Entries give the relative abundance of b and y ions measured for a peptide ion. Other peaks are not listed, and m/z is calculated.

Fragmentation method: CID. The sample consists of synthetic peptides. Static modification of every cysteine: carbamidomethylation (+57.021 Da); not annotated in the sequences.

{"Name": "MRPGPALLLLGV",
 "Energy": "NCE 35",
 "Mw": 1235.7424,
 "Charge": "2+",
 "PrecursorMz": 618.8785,
 "ms2": [[175.108,1,"y2"],[288.149,15,"b2"],[288.192,15,"y3"],[305.660,1,"b6++"],[362.202,1,"b7++"],[385.202,1,"b3"],[401.276,4,"y4"],[418.744,5,"b8++"],[442.223,1,"b4"],[475.286,41,"b9++"],[514.360,4,"y5"],[531.828,100,"b10++"],[539.276,1,"b5"],[553.358,4,"y11++"],[560.339,50,"b11++"],[610.313,7,"b6"],[627.444,1,"y6"],[698.481,1,"y7"],[723.397,7,"b7"],[795.534,1,"y8"],[836.481,12,"b8"],[852.555,1,"y9"],[949.565,41,"b9"],[949.608,41,"y10"],[1062.649,6,"b10"],[1105.709,1,"y11"],[1119.671,1,"b11"]]}

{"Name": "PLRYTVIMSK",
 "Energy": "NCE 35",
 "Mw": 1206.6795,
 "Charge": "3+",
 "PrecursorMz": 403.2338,
 "ms2": [[147.113,8,"y1"],[183.096,8,"y3++"],[184.126,2,"b3++"],[211.144,2,"b2"],[234.145,18,"y2"],[239.638,13,"y4++"],[265.658,4,"b4++"],[289.173,3,"y5++"],[316.182,30,"b5++"],[339.696,1,"y6++"],[365.185,72,"y3"],[367.245,11,"b3"],[421.228,1,"y7++"],[422.258,16,"b7++"],[478.269,84,"y4"],[487.778,7,"b8++"],[499.279,37,"y8++"],[530.309,19,"b4"],[531.294,10,"b9++"],[555.821,100,"y9++"],[577.338,18,"y5"],[631.356,23,"b5"],[678.385,2,"y6"],[730.425,37,"b6"],[841.449,1,"y7"],[843.509,17,"b7"],[974.549,1,"b8"]]}

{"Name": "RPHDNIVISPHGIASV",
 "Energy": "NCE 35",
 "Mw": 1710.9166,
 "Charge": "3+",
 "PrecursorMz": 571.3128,
 "ms2": [[196.114,1,"b3++"],[205.118,5,"y2"],[253.627,2,"b4++"],[254.161,14,"b2"],[276.155,3,"y3"],[310.649,11,"b5++"],[340.690,1,"y7++"],[367.191,94,"b6++"],[384.206,8,"y8++"],[389.239,1,"y4"],[391.220,2,"b3"],[416.725,81,"b7++"],[440.748,22,"y9++"],[446.261,2,"y5"],[473.267,39,"b8++"],[490.282,12,"y10++"],[506.247,6,"b4"],[516.783,15,"b9++"],[565.309,1,"b10++"],[583.320,5,"y6"],[603.846,3,"y12++"],[620.290,10,"b5"],[633.839,4,"b11++"],[661.359,1,"y13++"],[662.349,6,"b12++"],[680.373,22,"y7"],[718.891,38,"b13++"],[729.889,10,"y14++"],[733.374,37,"b6"],[754.410,80,"b14++"],[767.405,44,"y8"],[778.415,1,"y15++"],[797.926,100,"b15++"],[832.442,28,"b7"],[880.489,81,"y9"],[945.526,6,"b8"],[979.557,18,"y10"],[1032.558,1,"b9"],[1092.641,1,"y11"],[1129.611,1,"b10"],[1206.684,1,"y12"],[1321.711,1,"y13"],[1323.692,1,"b12"]]}

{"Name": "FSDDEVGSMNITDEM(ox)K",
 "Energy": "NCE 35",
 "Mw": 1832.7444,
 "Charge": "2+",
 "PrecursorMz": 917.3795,
 "ms2": [[294.148,1,"y2"],[350.135,1,"b3"],[423.191,1,"y3"],[465.162,6,"b4"],[499.220,1,"y8++"],[538.218,6,"y4"],[542.736,2,"y9++"],[571.247,1,"y10++"],[594.204,8,"b5"],[620.781,1,"y11++"],[639.265,15,"y5"],[685.302,1,"y12++"],[693.273,17,"b6"],[742.816,1,"y13++"],[750.294,4,"b7"],[752.349,6,"y6"],[800.329,3,"y14++"],[837.326,4,"b8"],[843.845,2,"y15++"],[866.392,17,"y7"],[968.367,4,"b9"],[997.433,13,"y8"],[1082.410,2,"b10"],[1084.465,16,"y9"],[1141.486,100,"y10"],[1195.494,10,"b11"],[1240.555,30,"y11"],[1296.541,4,"b12"],[1369.597,7,"y12"],[1411.568,4,"b13"],[1484.624,3,"y13"],[1540.611,2,"b14"],[1599.651,1,"y14"],[1686.683,1,"y15"],[1687.646,4,"b15"]]}

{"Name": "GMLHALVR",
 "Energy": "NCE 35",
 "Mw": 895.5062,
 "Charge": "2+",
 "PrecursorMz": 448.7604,
 "ms2": [[175.119,11,"y1"],[189.069,13,"b2"],[220.110,1,"b4++"],[274.187,10,"y2"],[298.187,100,"y5++"],[302.153,4,"b3"],[312.170,1,"b6++"],[354.729,82,"y6++"],[361.705,1,"b7++"],[387.271,35,"y3"],[420.250,9,"y7++"],[439.212,37,"b4"],[458.309,88,"y4"],[510.249,20,"b5"],[595.367,81,"y5"],[623.333,9,"b6"],[708.452,24,"y6"],[722.402,12,"b7"],[839.492,1,"y7"]]}

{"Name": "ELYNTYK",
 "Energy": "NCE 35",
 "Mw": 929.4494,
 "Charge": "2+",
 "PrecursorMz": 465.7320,
 "ms2": [[147.113,10,"y1"],[243.134,6,"b2"],[263.137,1,"y4++"],[310.176,44,"y2"],[344.669,55,"y5++"],[401.211,2,"y6++"],[406.197,1,"b3"],[411.224,67,"y3"],[520.240,1,"b4"],[525.267,100,"y4"],[621.288,1,"b5"],[688.330,64,"y5"],[784.351,1,"b6"],[801.414,1,"y6"]]}

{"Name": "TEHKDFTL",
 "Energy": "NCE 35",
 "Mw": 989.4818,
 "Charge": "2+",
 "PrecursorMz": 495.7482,
 "ms2": [[231.098,11,"b2"],[233.150,4,"y2"],[306.143,3,"b5++"],[368.156,6,"b3"],[379.677,2,"b6++"],[380.703,100,"y6++"],[430.201,35,"b7++"],[445.224,4,"y7++"],[611.278,4,"b5"],[623.340,13,"y5"],[758.347,8,"b6"],[760.399,32,"y6"],[859.394,4,"b7"],[889.441,1,"y7"]]}

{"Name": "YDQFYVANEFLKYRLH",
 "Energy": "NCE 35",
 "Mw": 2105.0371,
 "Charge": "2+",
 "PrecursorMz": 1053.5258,
 "ms2": [[407.156,7,"b3"],[425.262,19,"y3"],[553.311,1,"y8++"],[554.225,11,"b4"],[588.325,44,"y4"],[610.333,2,"y9++"],[645.851,2,"y10++"],[695.385,3,"y11++"],[716.420,45,"y5"],[717.288,28,"b5"],[776.917,6,"y12++"],[816.356,10,"b6"],[829.504,28,"y6"],[841.398,2,"b13++"],[850.451,9,"y13++"],[887.393,5,"b7"],[971.994,9,"y15++"],[976.573,100,"y7"],[1001.436,3,"b8"],[1105.615,21,"y8"],[1130.479,10,"b9"],[1219.658,50,"y9"],[1277.547,6,"b10"],[1290.695,91,"y10"],[1389.764,47,"y11"],[1390.631,53,"b11"],[1518.726,4,"b12"],[1552.827,20,"y12"],[1681.790,12,"b13"],[1699.896,5,"y13"],[1827.954,1,"y14"],[1837.891,4,"b14"],[1950.975,6,"b15"]]}

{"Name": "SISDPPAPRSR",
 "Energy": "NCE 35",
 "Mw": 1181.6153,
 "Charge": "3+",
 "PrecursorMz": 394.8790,
 "ms2": [[175.119,1,"y1"],[201.123,16,"b2"],[258.156,2,"y4++"],[262.151,1,"y2"],[288.155,1,"b3"],[293.675,1,"y5++"],[342.201,8,"y6++"],[390.727,4,"y7++"],[403.182,3,"b4"],[418.252,1,"y3"],[448.241,3,"y8++"],[461.243,1,"b9++"],[491.757,100,"y9++"],[500.235,1,"b5"],[515.305,2,"y4"],[548.299,1,"y10++"],[586.342,1,"y5"],[597.288,1,"b6"],[668.325,1,"b7"],[683.395,1,"y6"],[765.378,1,"b8"],[780.448,1,"y7"]]}

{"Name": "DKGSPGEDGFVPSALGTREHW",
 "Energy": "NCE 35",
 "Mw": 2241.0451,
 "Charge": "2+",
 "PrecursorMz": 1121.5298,
 "ms2": [[342.156,1,"y2"],[388.183,1,"b4"],[471.199,1,"y3"],[485.235,1,"b5"],[542.257,1,"b6"],[545.246,1,"b11++"],[577.291,1,"y10++"],[626.825,1,"y11++"],[627.300,2,"y4"],[637.288,1,"b13++"],[671.299,6,"b7"],[700.359,1,"y12++"],[728.347,3,"y5"],[728.870,3,"y13++"],[729.349,2,"b15++"],[785.369,14,"y6"],[786.326,28,"b8"],[786.384,28,"y14++"],[808.384,1,"b17++"],[843.348,1,"b9"],[850.905,1,"y15++"],[879.416,1,"y16++"],[886.434,1,"b18++"],[898.453,8,"y7"],[927.942,25,"y17++"],[969.490,6,"y8"],[971.458,7,"y18++"],[999.969,23,"y19++"],[1019.485,24,"b20++"],[1056.522,4,"y9"],[1064.016,81,"y20++"],[1089.485,26,"b11"],[1153.575,100,"y10"],[1186.537,1,"b12"],[1252.643,16,"y11"],[1273.570,1,"b13"],[1344.607,2,"b14"],[1399.712,3,"y12"],[1456.733,64,"y13"],[1457.691,25,"b15"],[1514.712,1,"b16"],[1571.760,9,"y14"],[1615.760,1,"b17"],[1700.803,1,"y15"],[1757.824,2,"y16"],[1771.861,1,"b18"],[1854.877,7,"y17"],[1900.904,3,"b19"],[1941.909,1,"y18"],[1998.930,1,"y19"]]}

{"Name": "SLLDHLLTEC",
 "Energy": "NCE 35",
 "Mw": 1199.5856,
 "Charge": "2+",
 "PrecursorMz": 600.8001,
 "ms2": [[179.048,16,"y1"],[201.123,3,"b2"],[283.650,1,"b5++"],[308.091,12,"y2"],[314.207,1,"b3"],[340.192,1,"b6++"],[409.139,72,"y3"],[429.234,1,"b4"],[500.742,12,"y8++"],[511.779,4,"b9++"],[522.223,6,"y4"],[557.284,2,"y9++"],[566.293,3,"b5"],[635.307,3,"y5"],[679.377,6,"b6"],[772.366,1,"y6"],[792.461,100,"b7"],[887.393,3,"y7"],[893.509,35,"b8"],[1000.477,10,"y8"],[1022.552,43,"b9"]]}

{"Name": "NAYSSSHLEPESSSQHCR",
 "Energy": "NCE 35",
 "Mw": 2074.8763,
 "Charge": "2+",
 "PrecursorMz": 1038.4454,
 "ms2": [[335.150,2,"y2"],[349.151,1,"b3"],[436.183,1,"b4"],[472.209,4,"y3"],[495.220,1,"b9++"],[523.215,1,"b5"],[544.233,1,"y9++"],[600.267,2,"y4"],[608.267,1,"b11++"],[610.247,2,"b6"],[651.784,1,"b12++"],[665.296,1,"y11++"],[687.299,3,"y5"],[695.299,1,"b13++"],[733.826,4,"y12++"],[747.306,8,"b7"],[774.331,6,"y6"],[777.342,3,"y13++"],[820.858,4,"y14++"],[860.390,19,"b8"],[861.363,22,"y7"],[864.374,10,"y15++"],[945.905,4,"y16++"],[981.424,3,"y17++"],[989.432,54,"b9"],[990.406,30,"y8"],[1086.485,1,"b10"],[1087.458,100,"y9"],[1215.528,6,"b11"],[1216.501,33,"y10"],[1302.560,1,"b12"],[1329.585,19,"y11"],[1389.592,1,"b13"],[1466.644,10,"y12"],[1476.624,1,"b14"],[1553.676,3,"y13"],[1604.682,1,"b15"],[1640.708,1,"y14"],[1727.740,1,"y15"],[1741.741,1,"b16"],[1890.803,1,"y16"],[1901.772,1,"b17"]]}

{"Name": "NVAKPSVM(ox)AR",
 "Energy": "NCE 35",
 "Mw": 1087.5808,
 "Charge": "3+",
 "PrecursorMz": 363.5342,
 "ms2": [[123.582,1,"y2++"],[175.119,1,"y1"],[197.099,1,"y3++"],[214.119,14,"b2"],[246.156,1,"y2"],[285.156,1,"b3"],[290.150,1,"y5++"],[299.171,1,"b6++"],[338.676,8,"y6++"],[348.706,1,"b7++"],[393.191,2,"y3"],[402.723,2,"y7++"],[422.223,1,"b8++"],[438.242,100,"y8++"],[457.742,1,"b9++"],[487.776,3,"y9++"],[510.303,1,"b5"],[579.292,1,"y5"],[597.336,1,"b6"],[676.345,4,"y6"],[696.404,1,"b7"],[804.440,1,"y7"]]}

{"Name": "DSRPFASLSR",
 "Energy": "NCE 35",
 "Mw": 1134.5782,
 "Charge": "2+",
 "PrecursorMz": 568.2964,
 "ms2": [[175.119,4,"y1"],[203.066,1,"b2"],[262.151,2,"y2"],[267.156,1,"y5++"],[302.148,1,"b5++"],[359.167,3,"b3"],[375.235,1,"y3"],[381.182,1,"b7++"],[389.216,2,"y7++"],[437.725,2,"b8++"],[456.220,1,"b4"],[462.267,2,"y4"],[467.267,4,"y8++"],[481.241,2,"b9++"],[510.783,100,"y9++"],[533.304,6,"y5"],[603.289,1,"b5"],[674.326,2,"b6"],[680.373,3,"y6"],[761.358,2,"b7"],[777.425,15,"y7"],[874.442,3,"b8"],[933.526,1,"y8"],[961.474,3,"b9"],[1020.559,1,"y9"]]}